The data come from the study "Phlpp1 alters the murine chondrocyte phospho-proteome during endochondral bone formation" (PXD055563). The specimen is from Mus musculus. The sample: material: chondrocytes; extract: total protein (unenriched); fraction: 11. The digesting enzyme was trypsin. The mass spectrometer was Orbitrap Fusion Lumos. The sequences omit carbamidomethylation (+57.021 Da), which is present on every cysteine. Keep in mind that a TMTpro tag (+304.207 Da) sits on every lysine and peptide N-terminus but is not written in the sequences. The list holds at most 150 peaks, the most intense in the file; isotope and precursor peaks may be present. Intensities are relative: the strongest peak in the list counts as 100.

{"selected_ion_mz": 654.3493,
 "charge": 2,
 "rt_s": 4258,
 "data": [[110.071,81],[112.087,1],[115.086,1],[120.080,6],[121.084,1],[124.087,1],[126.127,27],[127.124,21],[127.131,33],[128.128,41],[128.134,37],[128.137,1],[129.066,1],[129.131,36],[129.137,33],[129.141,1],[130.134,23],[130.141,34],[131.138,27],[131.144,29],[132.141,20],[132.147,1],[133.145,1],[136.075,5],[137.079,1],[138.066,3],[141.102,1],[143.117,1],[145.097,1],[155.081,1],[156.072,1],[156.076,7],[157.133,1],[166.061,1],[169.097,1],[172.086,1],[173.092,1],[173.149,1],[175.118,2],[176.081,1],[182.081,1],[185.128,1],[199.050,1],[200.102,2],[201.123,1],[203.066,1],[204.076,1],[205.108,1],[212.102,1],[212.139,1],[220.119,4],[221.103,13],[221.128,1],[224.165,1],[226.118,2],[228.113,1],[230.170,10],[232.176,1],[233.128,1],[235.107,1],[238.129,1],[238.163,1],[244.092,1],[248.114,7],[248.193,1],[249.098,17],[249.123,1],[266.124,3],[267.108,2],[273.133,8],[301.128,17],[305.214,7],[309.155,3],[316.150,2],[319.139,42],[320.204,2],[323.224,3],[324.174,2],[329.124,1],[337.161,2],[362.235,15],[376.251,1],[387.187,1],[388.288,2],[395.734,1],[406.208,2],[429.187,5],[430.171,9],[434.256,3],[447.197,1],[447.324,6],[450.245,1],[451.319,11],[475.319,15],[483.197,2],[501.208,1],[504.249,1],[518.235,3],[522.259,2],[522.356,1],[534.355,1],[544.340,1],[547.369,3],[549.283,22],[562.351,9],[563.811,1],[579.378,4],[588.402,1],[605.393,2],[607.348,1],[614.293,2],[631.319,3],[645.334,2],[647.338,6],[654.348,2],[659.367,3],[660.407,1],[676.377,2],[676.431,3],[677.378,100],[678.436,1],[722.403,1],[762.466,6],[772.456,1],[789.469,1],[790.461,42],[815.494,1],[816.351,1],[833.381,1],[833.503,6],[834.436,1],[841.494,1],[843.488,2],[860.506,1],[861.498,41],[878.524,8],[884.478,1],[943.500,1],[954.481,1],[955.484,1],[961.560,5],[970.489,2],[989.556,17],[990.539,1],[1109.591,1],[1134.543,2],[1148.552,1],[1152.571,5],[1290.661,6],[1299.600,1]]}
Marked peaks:
- y1, 182.08
- y2, 319.14
- y3, 447.20
- y4, 518.24
- y5, 631.32
- y7, 833.38
- b1, 362.24
- b2, 475.32
- b3, 562.35
- b4, 677.38
- b5, 790.46
- b6, 861.50
- b7, 989.56
- b8++, 563.81
- y2-H2O, 301.13
- y3-H2O, 429.19
- y3-NH3, 430.17
- y4-NH3, 501.21
- y5-NH3, 614.29
- y7-NH3, 816.35
- b3-H2O, 544.34
- b4-H2O, 659.37
- b5-H2O, 772.46
- b6-H2O, 843.49
- b8-NH3, 1109.59
- a2, 447.32
- a3, 534.36
- a5, 762.47
- a6, 833.50
- a7, 961.56
- precursor++, 654.35
- int LA-CO, 157.13
- int LA, 185.13
- int AQ, 200.10
- int IS, 201.12
- int SD, 203.07
- int QH-CO, 238.13
- int QH, 266.12
- int ISD, 316.15
- int AQH, 337.16
- int SDLA, 387.19
- int LAQH, 450.25
- immonium H, 110.07
- immonium Y, 136.08
- tag ion, 305.21
- reporter ion, 126.13
- reporter ion, 127.12
- reporter ion, 127.13
- reporter ion, 128.13
- reporter ion, 128.13
- reporter ion, 128.14
- reporter ion, 129.13
- reporter ion, 129.14
- reporter ion, 129.14
- reporter ion, 130.13
- reporter ion, 130.14
- reporter ion, 131.14
- reporter ion, 131.14
- reporter ion, 132.14
- reporter ion, 132.15
- reporter ion, 133.15
- immonium Y 13C, 137.08
Interpretation: GISDLAQHY
Probability correct: 99%
Not ruled out: -
Modified residues: only the fixed ones | Monoisotopic mass: 1306.6842 Da | Intensity explained: 79% | Bonds covered: 8 of 8 | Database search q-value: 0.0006 | Organism: Mus musculus | Termini: one end was not made by the enzyme | Order taken from the database: none